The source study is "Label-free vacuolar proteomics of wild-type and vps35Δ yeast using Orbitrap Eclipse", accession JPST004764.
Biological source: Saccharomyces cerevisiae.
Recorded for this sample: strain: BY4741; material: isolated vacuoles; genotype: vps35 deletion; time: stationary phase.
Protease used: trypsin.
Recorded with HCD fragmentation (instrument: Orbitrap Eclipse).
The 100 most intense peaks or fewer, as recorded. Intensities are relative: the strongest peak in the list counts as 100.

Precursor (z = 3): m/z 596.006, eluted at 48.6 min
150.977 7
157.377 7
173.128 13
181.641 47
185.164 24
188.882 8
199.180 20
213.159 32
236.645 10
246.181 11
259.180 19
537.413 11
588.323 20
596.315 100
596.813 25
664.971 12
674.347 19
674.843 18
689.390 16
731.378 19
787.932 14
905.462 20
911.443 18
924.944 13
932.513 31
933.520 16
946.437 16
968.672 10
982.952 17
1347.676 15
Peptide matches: {"IVLIGDSGVGK[Carboxymethyl]SNLLSR": 0.40}
Peak identities:
689.390  y6
932.513  y8
588.323  y11++
1347.676  y13
674.347  y13++
213.159  b2
185.164  a2
674.843  y13++ iso1
933.520  y8 iso1